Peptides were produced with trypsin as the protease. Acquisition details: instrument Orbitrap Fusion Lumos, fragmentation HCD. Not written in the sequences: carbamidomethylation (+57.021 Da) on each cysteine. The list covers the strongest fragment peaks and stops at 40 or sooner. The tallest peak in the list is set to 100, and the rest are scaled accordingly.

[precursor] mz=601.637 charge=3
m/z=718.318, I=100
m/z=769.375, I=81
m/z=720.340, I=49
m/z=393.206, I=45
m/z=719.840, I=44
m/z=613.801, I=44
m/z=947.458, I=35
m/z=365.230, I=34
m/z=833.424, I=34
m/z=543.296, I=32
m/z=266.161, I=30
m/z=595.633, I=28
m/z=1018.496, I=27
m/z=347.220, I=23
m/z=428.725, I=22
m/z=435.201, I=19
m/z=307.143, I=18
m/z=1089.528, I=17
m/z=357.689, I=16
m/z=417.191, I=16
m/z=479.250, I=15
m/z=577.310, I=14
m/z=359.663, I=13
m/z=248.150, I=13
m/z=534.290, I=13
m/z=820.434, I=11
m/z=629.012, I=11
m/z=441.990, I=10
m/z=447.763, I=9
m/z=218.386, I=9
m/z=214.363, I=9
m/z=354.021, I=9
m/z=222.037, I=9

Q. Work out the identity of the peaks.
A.
307.143	y2 +CK
435.201	y3 +Q
718.318	y6 +PAD
359.663	y6^2
947.458	y8 +TK
1018.496	y9 +A
1089.528	y10 +A
613.801	y11^2 +H
719.840	y13^2 +PD
769.375	y14^2 +V
833.424	y15^2 +K
266.161	b2 +HK
365.230	b3 +V
577.310	b5 +PD
357.689	b6^2 +H
393.206	b7^2 +A
428.725	b8^2 +A
479.250	b9^2 +T
543.296	b10^2 +K
417.191	y3-H2O
248.150	b2-H2O
347.220	b3-H2O
534.290	b10-H2O^2
595.633	parent-H2O^3
720.340	y13^2 13C

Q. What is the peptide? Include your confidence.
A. HKVPDHAATKPADQCK (99%)

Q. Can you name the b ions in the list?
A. b2, b3, b5, b6, b7, b8, b9 and b10.